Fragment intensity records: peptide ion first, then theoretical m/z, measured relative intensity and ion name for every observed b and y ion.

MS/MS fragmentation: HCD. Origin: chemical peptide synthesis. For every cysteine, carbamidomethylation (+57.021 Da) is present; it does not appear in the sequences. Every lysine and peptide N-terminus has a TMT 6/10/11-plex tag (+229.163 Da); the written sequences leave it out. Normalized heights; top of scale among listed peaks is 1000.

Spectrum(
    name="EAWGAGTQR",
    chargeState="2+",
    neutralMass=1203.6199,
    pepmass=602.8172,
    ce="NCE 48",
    ms2={175.119: (940, "y1+"), 303.178: (130, "y2+"), 359.213: (1000, "b1+"), 388.196: (10, "y7++"), 404.225: (30, "y3+"), 430.250: (640, "b2+"), 461.247: (60, "y4+"), 532.284: (40, "y5+"), 589.305: (120, "y6+"), 616.329: (170, "b3+"), 673.351: (450, "b4+"), 744.388: (110, "b5+"), 775.385: (40, "y7+"), 801.409: (100, "b6+"), 846.422: (110, "y8+"), 902.457: (10, "b7+")}
)

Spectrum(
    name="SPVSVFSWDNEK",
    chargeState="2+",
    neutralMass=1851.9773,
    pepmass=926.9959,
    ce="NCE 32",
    ms2={317.202: (1000, "b1+"), 376.276: (400, "y1+"), 414.255: (20, "b2+"), 505.318: (130, "y2+"), 513.323: (270, "b3+"), 600.355: (370, "b4+"), 619.361: (800, "y3+"), 699.424: (360, "b5+"), 734.388: (280, "y4+"), 768.898: (120, "y11++"), 846.492: (250, "b6+"), 920.468: (230, "y5+"), 933.524: (150, "b7+"), 1007.500: (380, "y6+"), 1119.604: (40, "b8+"), 1154.568: (450, "y7+"), 1234.631: (280, "b9+"), 1253.636: (120, "y8+"), 1340.668: (240, "y9+"), 1348.673: (40, "b10+"), 1439.737: (40, "y10+"), 1477.716: (80, "b11+"), 1536.790: (390, "y11+")}
)

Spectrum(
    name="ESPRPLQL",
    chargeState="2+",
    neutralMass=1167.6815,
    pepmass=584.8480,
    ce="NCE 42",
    ms2={132.102: (60, "y1+"), 260.160: (40, "y2+"), 350.203: (230, "b4++"), 359.213: (10, "b1+"), 398.729: (1000, "b5++"), 455.271: (220, "b6++"), 470.297: (30, "y4+"), 519.301: (130, "b7++"), 796.451: (30, "b5+"), 909.536: (90, "b6+")}
)

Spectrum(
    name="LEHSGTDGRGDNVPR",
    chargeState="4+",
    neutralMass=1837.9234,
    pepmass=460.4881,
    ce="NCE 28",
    ms2={175.119: (30, "y1+"), 272.172: (60, "y2+"), 305.182: (660, "b3++"), 343.254: (40, "b1+"), 348.698: (290, "b4++"), 371.240: (20, "y3+"), 377.208: (60, "b5++"), 394.874: (20, "b9+++"), 410.866: (30, "y12+++"), 413.881: (10, "b10+++"), 427.732: (40, "b6++"), 435.731: (1000, "y8++"), 452.223: (210, "b11+++"), 456.552: (100, "y13+++"), 472.297: (580, "b2+"), 485.246: (450, "b7++"), 490.237: (30, "b12+++"), 493.244: (100, "y9++"), 523.260: (20, "b13+++"), 543.768: (150, "y10++"), 555.611: (10, "b14+++"), 572.279: (600, "y11++"), 609.356: (90, "b3+"), 615.795: (880, "y12++"), 657.331: (20, "y6+"), 734.853: (20, "b12++")}
)

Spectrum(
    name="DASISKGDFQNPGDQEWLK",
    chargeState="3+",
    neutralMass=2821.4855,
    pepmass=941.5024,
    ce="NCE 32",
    ms2={345.197: (180, "b1+"), 376.276: (410, "y1+"), 416.234: (50, "b2+"), 489.360: (230, "y2+"), 503.266: (90, "b3+"), 530.824: (70, "b6++"), 559.335: (40, "b7++"), 601.324: (310, "y8++"), 616.350: (170, "b4+"), 616.848: (930, "b8++"), 675.439: (290, "y3+"), 690.382: (110, "b9++"), 703.382: (40, "b5+"), 754.411: (360, "b10++"), 804.482: (130, "y4+"), 811.433: (1000, "b11++"), 859.959: (60, "b12++"), 888.470: (110, "b13++"), 932.540: (370, "y5+"), 945.984: (450, "b14++"), 1010.013: (70, "b15++"), 1047.567: (50, "y6+"), 1060.562: (50, "y14++"), 1074.534: (150, "b16++"), 1104.078: (40, "y15++"), 1104.589: (100, "y7+"), 1167.574: (50, "b17++"), 1201.641: (310, "y8+"), 1204.137: (30, "y17++"), 1224.116: (40, "b18++"), 1232.689: (50, "b8+"), 1239.655: (50, "y18++"), 1315.684: (60, "y9+"), 1590.811: (50, "y11+"), 1621.859: (40, "b11+")}
)

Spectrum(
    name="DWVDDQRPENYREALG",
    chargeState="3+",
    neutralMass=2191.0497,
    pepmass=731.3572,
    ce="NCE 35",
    ms2={189.123: (70, "y2+"), 345.197: (370, "b1+"), 524.757: (30, "y9++"), 531.276: (200, "b2+"), 545.304: (20, "y5+"), 572.783: (110, "b7++"), 602.807: (30, "y10++"), 630.345: (120, "b3+"), 666.836: (1000, "y11++"), 685.831: (30, "b9++"), 708.367: (40, "y6+"), 724.350: (140, "y12++"), 742.852: (60, "b10++"), 745.372: (220, "b4+"), 781.863: (10, "y13++"), 822.410: (60, "y7+"), 824.384: (30, "b11++"), 831.398: (10, "y14++"), 860.399: (390, "b5+"), 924.437: (70, "y15++"), 951.453: (20, "y8+"), 988.457: (20, "b6+"), 1048.506: (240, "y9+")}
)